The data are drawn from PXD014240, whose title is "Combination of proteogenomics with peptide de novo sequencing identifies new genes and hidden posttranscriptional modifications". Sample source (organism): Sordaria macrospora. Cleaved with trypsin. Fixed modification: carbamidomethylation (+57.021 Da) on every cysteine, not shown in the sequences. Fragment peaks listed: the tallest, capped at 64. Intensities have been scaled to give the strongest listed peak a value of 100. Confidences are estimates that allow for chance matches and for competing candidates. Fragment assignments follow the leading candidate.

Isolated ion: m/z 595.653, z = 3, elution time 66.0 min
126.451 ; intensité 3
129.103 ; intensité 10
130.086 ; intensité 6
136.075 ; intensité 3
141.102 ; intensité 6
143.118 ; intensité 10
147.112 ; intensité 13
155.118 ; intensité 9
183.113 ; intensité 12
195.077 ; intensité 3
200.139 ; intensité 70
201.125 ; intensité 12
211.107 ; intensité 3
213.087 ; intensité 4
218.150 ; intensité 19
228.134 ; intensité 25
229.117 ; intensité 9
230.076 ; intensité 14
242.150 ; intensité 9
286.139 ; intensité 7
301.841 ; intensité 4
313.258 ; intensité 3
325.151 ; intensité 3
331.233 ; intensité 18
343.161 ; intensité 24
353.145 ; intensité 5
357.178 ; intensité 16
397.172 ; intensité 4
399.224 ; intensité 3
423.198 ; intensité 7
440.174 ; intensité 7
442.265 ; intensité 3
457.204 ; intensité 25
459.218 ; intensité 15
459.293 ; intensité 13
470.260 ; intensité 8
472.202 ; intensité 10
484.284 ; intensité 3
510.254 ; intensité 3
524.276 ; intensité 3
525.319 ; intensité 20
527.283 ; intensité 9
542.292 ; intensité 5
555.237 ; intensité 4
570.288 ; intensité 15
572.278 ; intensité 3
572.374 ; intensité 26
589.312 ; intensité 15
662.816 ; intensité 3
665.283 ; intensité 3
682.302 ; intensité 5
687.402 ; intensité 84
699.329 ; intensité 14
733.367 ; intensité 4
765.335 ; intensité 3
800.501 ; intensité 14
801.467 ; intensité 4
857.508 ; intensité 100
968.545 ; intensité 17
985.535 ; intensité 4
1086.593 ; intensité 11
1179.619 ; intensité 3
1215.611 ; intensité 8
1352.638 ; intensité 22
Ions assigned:
ion	m/z
y1 +K	147.112
y2 +A	218.150
y3 +I	331.233
y4 +Q	459.293
y5 +L	572.374
y6 +D	687.402
y8 +GI	857.508
b2 +NI	228.134
b4 +ND	457.204
b5 +L	570.288
b6 +E	699.329
y1-18	129.103
y1-17	130.086
y2-17	201.125
y4-17	442.265
y9-17	968.545
y9-18^2	484.284
b2-17	211.107
b3-17	325.151
b4-17	440.174
b6-17	682.302
a2	200.139
a5	542.292
int DL	229.117
int ND	230.076
int LQ	242.150
int GID	286.139
int IND	343.161
int DLQ	357.178
int GIDL	399.224
int IDLQ	470.260
int NDLE	472.202
Peptide candidates: {"NINDLETQGIDLQIAK": "99%"}
Modified residues: none; Calculated mass: 1783.9316 Da; Explained intensity: 73%; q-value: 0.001; Source protein: Uncharacterized protein (SMACR_00711, A0A8S8ZSX0); Position in protein: 42-57; Observed mass: 1783.937 Da; Order not fixed by the main ion series: N1-I2, N3-D4, T7-Q8, G9-I10